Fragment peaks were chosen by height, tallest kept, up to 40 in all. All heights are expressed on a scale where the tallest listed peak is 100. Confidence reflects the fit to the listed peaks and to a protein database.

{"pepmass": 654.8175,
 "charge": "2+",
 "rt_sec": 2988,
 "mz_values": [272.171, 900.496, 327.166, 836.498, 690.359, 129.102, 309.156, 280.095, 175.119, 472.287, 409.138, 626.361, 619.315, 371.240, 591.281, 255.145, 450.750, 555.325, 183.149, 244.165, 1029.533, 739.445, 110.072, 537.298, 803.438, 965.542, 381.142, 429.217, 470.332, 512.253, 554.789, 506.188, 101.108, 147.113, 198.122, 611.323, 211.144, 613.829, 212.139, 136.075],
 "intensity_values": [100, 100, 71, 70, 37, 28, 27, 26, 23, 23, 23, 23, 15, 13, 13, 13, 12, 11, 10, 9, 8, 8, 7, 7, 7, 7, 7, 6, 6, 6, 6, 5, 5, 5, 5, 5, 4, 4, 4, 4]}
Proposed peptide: KC(triox)EPIAM(ox)TVPR (confidence 85%)
Molecular formula: C53H93N15O19S2 | Precursor error: -0.7 ppm | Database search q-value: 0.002 | Protein's organism: Mus musculus | Measured neutral mass: 1307.620 Da | Order taken from the database: K1-C2
Fragment matches:
y1: 175.119
y2: 272.171
y3: 371.240
y4: 472.287
y5: 619.315
y6: 690.359
y7: 803.438
y8: 900.496
y8++: 450.750
y9: 1029.533
b2: 280.095
b3: 409.138
b4: 506.188
y2-NH3: 255.145
y5-CH4SO: 555.325
y6-CH4SO: 626.361
y7-CH4SO: 739.445
y8-CH4SO: 836.498
y9-CH4SO: 965.542
a1: 101.108
a3: 381.142
PI-CO internal: 183.149
PI internal: 211.144
PIAM(ox) internal: 429.217

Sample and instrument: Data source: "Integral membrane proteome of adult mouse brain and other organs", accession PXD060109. Biological source: Mus musculus. Recorded for this sample: genotype: wild type; material: spleen; extract: integral membrane fraction (carbonate-extracted); time: adult. Digestion enzyme: trypsin.